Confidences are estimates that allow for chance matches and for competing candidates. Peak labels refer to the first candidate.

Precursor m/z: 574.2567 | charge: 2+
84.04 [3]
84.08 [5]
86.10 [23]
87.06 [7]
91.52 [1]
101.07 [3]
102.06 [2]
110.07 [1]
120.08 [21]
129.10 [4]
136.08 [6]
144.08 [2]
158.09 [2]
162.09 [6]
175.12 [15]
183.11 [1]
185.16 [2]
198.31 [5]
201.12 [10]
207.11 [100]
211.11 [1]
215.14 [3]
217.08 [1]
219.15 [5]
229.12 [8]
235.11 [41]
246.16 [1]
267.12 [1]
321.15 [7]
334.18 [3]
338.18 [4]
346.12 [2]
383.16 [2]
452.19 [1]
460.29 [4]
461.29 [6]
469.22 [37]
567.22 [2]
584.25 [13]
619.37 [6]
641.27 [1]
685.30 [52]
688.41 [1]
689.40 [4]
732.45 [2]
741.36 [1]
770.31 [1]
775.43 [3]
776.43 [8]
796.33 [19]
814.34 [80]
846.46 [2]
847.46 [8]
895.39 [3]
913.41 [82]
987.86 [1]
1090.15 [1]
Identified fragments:
175.12,y1
338.18,y2
469.22,y3
584.25,y4
685.30,y5
814.34,y6
913.41,y7
235.11,b2
334.18,b3
158.09,y1-NH3
321.15,y2-NH3
452.19,y3-NH3
567.22,y4-NH3
796.33,y6-H2O
895.39,y7-H2O
207.11,a2
201.12,int. VE-CO
211.11,int. VE-H2O
217.08,int. TD
229.12,int. VE
346.12,int. ETD
84.04,imm. E-H2O
102.06,imm. E
120.08,imm. F
136.08,imm. Y
What it could be: {"SFVETDMYR": 0.99}
Modifications: none | Calculated monoisotopic mass: 1146.5016 Da | Precursor mass error: -2.4 ppm | Explained intensity: 81% | Bonds covered: 7 of 8 | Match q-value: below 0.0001 | Species: Schistosoma mansoni | Measured neutral mass: 1146.499 Da | Order taken from the database: S1-F2

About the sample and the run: The sample derives from Schistosoma mansoni. Cleaved with trypsin. The mass spectrometer used for acquisition was Q Exactive HF.